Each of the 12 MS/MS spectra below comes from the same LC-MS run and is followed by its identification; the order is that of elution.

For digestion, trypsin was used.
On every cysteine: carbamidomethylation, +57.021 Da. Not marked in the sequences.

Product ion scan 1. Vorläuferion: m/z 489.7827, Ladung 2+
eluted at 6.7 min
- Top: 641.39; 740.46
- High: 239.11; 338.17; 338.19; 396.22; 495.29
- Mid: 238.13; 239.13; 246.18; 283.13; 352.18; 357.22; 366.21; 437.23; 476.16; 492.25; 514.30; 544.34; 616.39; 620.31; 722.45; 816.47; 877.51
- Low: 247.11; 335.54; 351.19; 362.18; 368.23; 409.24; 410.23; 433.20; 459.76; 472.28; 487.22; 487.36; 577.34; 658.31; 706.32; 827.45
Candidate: THVPGQIVK
Est. probability: 0.99
Other possibilities: nothing close
PTMs: none
Monoisotopic mass: 977.5658 Da
Share of listed intensity explained: 64%
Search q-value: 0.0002
Measured neutral mass: 977.551 Da
Order taken from the database: V8-K9
Annotated peaks: 641.39 [y_6]; 740.46 [y_7]; 239.11 [b_2]; 495.29 [int PGQIV]; 396.22 [int PGQI]; 338.19 [b_3]; 620.31 [b_6]; 492.25 [b_5]; 877.51 [y_8]; 246.18 [y_2]; 544.34 [y_5]

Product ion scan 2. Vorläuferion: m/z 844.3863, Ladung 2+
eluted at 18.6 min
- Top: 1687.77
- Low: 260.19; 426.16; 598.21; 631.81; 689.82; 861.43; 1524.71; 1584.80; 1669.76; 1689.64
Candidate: YFDGDTKGATEDQLK
Est. probability: 0.90
Other possibilities: nothing close
PTMs: none
Monoisotopic mass: 1686.7737 Da
Share of listed intensity explained: 88%
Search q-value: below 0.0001
Measured neutral mass: 1686.758 Da
Order taken from the database: F2-D3, G4-D5, T6-K7, G8-K15
Annotated peaks: 1687.77 [precursor]; 598.21 [b_5]; 631.81 [y_12(2+)]; 861.43 [y_8]; 1524.71 [y_14]

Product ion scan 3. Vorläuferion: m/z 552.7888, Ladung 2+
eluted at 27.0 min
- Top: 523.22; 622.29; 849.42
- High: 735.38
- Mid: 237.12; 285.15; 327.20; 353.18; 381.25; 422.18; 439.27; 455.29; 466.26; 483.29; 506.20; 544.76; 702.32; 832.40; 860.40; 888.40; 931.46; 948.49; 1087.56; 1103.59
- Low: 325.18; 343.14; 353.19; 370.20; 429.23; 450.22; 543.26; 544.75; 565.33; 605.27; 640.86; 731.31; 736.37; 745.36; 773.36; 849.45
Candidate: GVVNLVTCSR
Est. probability: 0.99
Other possibilities: nothing close
PTMs: only the fixed ones
Monoisotopic mass: 1103.5757 Da
Share of listed intensity explained: 74%
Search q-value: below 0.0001
Measured neutral mass: 1103.563 Da
Order taken from the database: G1-V2, C8-R10
Annotated peaks: 622.29 [y_5]; 523.22 [y_4]; 849.42 [y_7]; 735.38 [y_6]; 948.49 [y_8]; 422.18 [y_3]; 466.26 [b_5-17]; 353.18 [b_4-17]; 506.20 [y_4-17]; 483.29 [b_5]; 455.29 [a_5]; 931.46 [y_8-17]; 832.40 [y_7-17]; 370.20 [b_4]; 605.27 [y_5-17]; 565.33 [b_6-17]

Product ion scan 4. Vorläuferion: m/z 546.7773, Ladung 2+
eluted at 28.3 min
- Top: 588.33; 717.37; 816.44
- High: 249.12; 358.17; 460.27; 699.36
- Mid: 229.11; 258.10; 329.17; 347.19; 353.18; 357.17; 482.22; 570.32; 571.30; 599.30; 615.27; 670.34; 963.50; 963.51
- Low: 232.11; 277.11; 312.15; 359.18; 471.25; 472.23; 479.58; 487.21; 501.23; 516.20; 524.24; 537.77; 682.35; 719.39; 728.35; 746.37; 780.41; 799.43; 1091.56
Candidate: EFVEQLEAK
Est. probability: 0.99
Other possibilities: nothing close
PTMs: none
Monoisotopic mass: 1091.5499 Da
Share of listed intensity explained: 81%
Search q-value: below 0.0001
Measured neutral mass: 1091.540 Da
Order taken from the database: E7-K9
Annotated peaks: 717.37 [y_6]; 816.44 [y_7]; 588.33 [y_5]; 699.36 [y_6-18]; 249.12 [a_2]; 460.27 [y_4]; 358.17 [b_3-18]; 329.17 [y_3-18]; 571.30 [y_5-17]; 347.19 [y_3]; 963.51 [y_8]; 570.32 [y_5-18]; 615.27 [b_5-18]; 357.17 [int VEQ]; 799.43 [y_7-17]; 277.11 [b_2]; 487.21 [b_4-18]; 746.37 [b_6]; 359.18 [y_6(2+)]; 728.35 [b_6-18]; 537.77 [precursor-18(2+)]

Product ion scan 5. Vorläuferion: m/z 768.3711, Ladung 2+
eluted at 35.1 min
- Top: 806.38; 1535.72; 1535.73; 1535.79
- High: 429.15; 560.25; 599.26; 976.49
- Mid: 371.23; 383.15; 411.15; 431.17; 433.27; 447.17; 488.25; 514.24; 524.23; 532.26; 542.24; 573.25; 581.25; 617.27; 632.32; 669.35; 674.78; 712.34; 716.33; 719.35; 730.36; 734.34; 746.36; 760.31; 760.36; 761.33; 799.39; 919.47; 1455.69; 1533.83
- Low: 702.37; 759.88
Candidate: ETDTLGISSEDLQK
Est. probability: 0.90
Other possibilities: nothing close
PTMs: none
Monoisotopic mass: 1534.7362 Da
Share of listed intensity explained: 54%
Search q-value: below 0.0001
Measured neutral mass: 1534.728 Da
Order taken from the database: E1-T4, E10-K14
Annotated peaks: 806.38 [y_7]; 1535.73 [precursor]; 976.49 [y_9]; 429.15 [b_4-18]; 560.25 [b_5]; 599.26 [b_6-18]; 617.27 [b_6]; 532.26 [a_5]; 542.24 [b_5-18]; 919.47 [y_8]; 712.34 [b_7-18]; 447.17 [b_4]; 730.36 [b_7]; 719.35 [y_6]; 371.23 [y_3-17]; 632.32 [y_5]; 702.37 [a_7]

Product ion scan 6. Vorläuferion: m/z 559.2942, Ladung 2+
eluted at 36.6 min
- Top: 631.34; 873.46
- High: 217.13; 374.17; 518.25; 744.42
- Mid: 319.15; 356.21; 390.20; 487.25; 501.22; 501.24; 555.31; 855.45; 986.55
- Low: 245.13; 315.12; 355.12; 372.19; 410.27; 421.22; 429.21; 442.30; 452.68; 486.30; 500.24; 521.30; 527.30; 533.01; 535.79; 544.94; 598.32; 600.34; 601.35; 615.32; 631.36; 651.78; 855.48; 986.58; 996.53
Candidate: MIELLQADGK
Est. probability: 0.99
Other possibilities: nothing close
PTMs: none
Monoisotopic mass: 1116.5849 Da
Share of listed intensity explained: 82%
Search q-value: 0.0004
Measured neutral mass: 1116.574 Da
Order taken from the database: D8-K10
Annotated peaks: 873.46 [y_8]; 631.34 [y_6]; 744.42 [y_7]; 518.25 [y_5]; 374.17 [b_3]; 217.13 [a_2]; 390.20 [y_4]; 501.22 [y_5-17]; 986.55 [y_9]; 319.15 [y_3]; 487.25 [b_4]; 855.45 [y_8-18]; 500.24 [y_5-18]; 600.34 [b_5]; 372.19 [y_4-18]; 245.13 [b_2]

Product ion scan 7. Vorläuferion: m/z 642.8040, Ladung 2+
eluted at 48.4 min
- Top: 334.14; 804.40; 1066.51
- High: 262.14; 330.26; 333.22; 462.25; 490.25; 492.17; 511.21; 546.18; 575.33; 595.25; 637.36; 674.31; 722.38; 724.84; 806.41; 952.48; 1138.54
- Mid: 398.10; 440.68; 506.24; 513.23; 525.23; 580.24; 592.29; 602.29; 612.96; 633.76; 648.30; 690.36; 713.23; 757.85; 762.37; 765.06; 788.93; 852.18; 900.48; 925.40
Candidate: FADFNDLESVK
Est. probability: 0.99
Other possibilities: nothing close
PTMs: none
Monoisotopic mass: 1283.6034 Da
Share of listed intensity explained: 34%
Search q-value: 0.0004
Measured neutral mass: 1283.593 Da
Order taken from the database: F1-A2, D6-E8, S9-K11
Annotated peaks: 804.40 [y_7]; 334.14 [b_3]; 1066.51 [y_9]; 333.22 [y_3]; 595.25 [b_5]; 492.17 [int DFND]; 525.23 [y_9-17(2+)]; 690.36 [y_6]

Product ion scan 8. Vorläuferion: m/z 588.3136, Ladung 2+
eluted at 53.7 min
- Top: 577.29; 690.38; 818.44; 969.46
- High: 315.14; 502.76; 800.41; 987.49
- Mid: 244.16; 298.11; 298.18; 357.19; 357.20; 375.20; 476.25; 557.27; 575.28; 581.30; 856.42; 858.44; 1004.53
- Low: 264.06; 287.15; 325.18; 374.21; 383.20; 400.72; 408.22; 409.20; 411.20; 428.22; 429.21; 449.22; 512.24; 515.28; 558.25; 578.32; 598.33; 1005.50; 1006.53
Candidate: GLWQITTMPK with an M+1 precursor
Est. probability: 0.90
Other possibilities: nothing close
PTMs: none
Monoisotopic mass: 1173.6216 Da
Share of listed intensity explained: 73%
Measured neutral mass: 1174.613 Da (M+1 peak)
Order taken from the database: G1-L2, P9-K10
Annotated peaks: 690.38 [y_6]; 818.44 [y_7]; 577.29 [y_5]; 800.41 [b_7]; 315.14 [int WQ]; 987.49 [y_8-17]; 502.76 [y_8(2+)]; 244.16 [y_2]; 375.20 [y_3]; 476.25 [y_4]; 1004.53 [y_8]; 357.20 [b_3]; 581.30 [b_5-17]; 400.72 [y_7-18(2+)]; 598.33 [b_5]; 428.22 [int LWQ]; 287.15 [int WQ-28]

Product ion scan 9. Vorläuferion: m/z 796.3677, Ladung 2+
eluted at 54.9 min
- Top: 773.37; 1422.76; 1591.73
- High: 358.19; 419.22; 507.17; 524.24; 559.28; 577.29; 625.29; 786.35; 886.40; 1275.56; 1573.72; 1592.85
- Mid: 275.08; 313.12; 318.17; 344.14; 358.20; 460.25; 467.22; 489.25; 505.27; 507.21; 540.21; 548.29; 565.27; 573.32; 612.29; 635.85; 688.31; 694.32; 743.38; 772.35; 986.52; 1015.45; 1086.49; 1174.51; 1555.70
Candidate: GFLTSAEEFTGNYR
Est. probability: 0.90
Other possibilities: nothing close
PTMs: none
Monoisotopic mass: 1590.7314 Da
Share of listed intensity explained: 31%
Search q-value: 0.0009
Measured neutral mass: 1590.721 Da
Order taken from the database: G1-F2, E8-R14
Annotated peaks: 1591.73 [precursor]; 886.40 [y_7]; 577.29 [b_6]; 419.22 [b_4]; 559.28 [b_6-18]; 318.17 [b_3]; 1086.49 [y_9]; 694.32 [y_12(2+)]; 1015.45 [y_8]

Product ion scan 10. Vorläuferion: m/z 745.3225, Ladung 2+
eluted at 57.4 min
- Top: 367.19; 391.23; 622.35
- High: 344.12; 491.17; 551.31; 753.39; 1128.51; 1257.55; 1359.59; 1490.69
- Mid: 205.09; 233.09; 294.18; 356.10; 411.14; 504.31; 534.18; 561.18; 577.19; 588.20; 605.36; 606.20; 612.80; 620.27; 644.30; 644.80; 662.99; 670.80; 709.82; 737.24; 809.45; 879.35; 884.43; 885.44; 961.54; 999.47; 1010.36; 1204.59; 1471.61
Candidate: MTEEDMMAAIGYK
Est. probability: 0.99
Other possibilities: nothing close
PTMs: none
Monoisotopic mass: 1488.6299 Da
Share of listed intensity explained: 52%
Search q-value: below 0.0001
Measured neutral mass: 1488.630 Da
Order taken from the database: M1-T2, G11-K13
Annotated peaks: 622.35 [y_6]; 367.19 [y_3]; 344.12 [b_3-18]; 491.17 [b_4]; 551.31 [y_5]; 753.39 [y_7]; 1257.55 [y_11]; 1128.51 [y_10]; 737.24 [b_6]; 588.20 [b_5-18]; 999.47 [y_9]; 620.27 [y_11-18(2+)]; 233.09 [b_2]; 606.20 [b_5]; 1010.36 [b_9]; 884.43 [y_8]; 670.80 [y_12-18(2+)]

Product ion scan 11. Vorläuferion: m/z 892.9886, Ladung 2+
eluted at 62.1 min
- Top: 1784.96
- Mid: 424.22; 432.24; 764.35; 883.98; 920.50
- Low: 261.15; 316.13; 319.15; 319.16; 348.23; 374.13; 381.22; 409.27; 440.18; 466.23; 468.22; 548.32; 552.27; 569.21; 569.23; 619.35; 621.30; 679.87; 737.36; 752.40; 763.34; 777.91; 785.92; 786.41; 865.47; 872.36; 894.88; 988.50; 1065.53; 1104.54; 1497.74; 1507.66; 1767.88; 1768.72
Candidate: ITGHTELIGLMAYPIR
Est. probability: 0.90
Other possibilities: nothing close
PTMs: none
Monoisotopic mass: 1783.9655 Da
Share of listed intensity explained: 59%
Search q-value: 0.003
Measured neutral mass: 1783.963 Da
Order taken from the database: I1-T2, G3-L7, G9-M11, Y13-R16
Annotated peaks: 1784.96 [precursor]; 883.98 [precursor-18(2+)]; 920.50 [y_8]; 752.40 [b_7]; 865.47 [b_8]; 548.32 [y_4]; 621.30 [b_6-18]; 786.41 [y_14(2+) M+1]; 679.87 [y_12-18(2+)]; 619.35 [y_5]; 785.92 [y_14(2+)]

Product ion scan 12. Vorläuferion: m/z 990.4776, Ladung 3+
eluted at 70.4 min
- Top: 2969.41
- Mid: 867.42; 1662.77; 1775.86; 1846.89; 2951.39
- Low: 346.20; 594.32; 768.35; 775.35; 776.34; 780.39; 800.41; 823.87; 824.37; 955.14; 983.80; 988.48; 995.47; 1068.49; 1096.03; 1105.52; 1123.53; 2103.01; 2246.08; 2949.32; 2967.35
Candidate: SKGLEEGVDNYGWNLLAQQSGEFTQAK
Est. probability: 0.90
Other possibilities: nothing close
PTMs: none
Monoisotopic mass: 2968.4203 Da
Share of listed intensity explained: 85%
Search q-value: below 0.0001
Measured neutral mass: 2968.411 Da
Order taken from the database: S1-V8, D9-N14, G21-E22, F23-T24, Q25-K27
Annotated peaks: 2969.41 [precursor]; 1775.86 [b_16]; 867.42 [y_8]; 1846.89 [b_17]; 1662.77 [b_15]; 2103.01 [b_19]; 780.39 [y_7]; 995.47 [y_9]; 800.41 [b_8]; 1105.52 [y_10-18]; 775.35 [b_14(2+)]; 1123.53 [y_10]; 594.32 [y_5]; 346.20 [y_3]